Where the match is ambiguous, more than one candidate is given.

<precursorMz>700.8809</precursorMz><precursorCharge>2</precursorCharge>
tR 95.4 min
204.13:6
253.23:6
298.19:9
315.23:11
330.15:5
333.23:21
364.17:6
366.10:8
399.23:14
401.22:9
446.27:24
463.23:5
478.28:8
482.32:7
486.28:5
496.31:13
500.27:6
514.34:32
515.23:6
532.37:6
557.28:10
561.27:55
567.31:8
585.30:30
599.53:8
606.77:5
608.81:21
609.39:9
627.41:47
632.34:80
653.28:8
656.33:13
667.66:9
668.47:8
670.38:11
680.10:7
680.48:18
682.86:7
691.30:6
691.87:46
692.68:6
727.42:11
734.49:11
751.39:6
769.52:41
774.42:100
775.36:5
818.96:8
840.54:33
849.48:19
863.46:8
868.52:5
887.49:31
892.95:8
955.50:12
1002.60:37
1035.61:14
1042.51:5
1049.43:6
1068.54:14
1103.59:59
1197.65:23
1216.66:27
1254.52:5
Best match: LAITDLAAADIEGK
Estimated confidence: confident, 99%
PTMs: none; Molecular formula: C61H105N15O22; Explained intensity: 73%
Peak annotations: 204.13: y2, 298.19: b3, 315.23: y3-H2O, 333.23: y3, 399.23: b4, 446.27: y4, 486.28: a5, 496.31: b5-H2O, 514.34: b5, 515.23: b5 13C, 561.27: y5, 608.81: y12++, 609.39: b6-H2O, 627.41: b6, 632.34: y6, 680.48: b7-H2O, 691.87: prec-H2O++, 751.39: b8-H2O, 769.52: b8, 774.42: y8, 775.36: y8 13C, 840.54: b9, 887.49: y9, 955.50: b10, 1002.60: y10, 1068.54: b11, 1103.59: y11, 1197.65: b12, 1216.66: y12

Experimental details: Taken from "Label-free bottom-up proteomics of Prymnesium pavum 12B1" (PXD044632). Sampled organism(s): Prymnesium parvum. The sample: strain: 12B1; material: lyophilized cell pellet; extract: tryptic peptides (urea/SDS lysate). Enzymatic digestion was performed using trypsin. The measurements used Orbitrap Fusion as the mass spectrometer and CID for fragmentation. Fragments were measured at unit resolution, so match them within 0.5 m/z.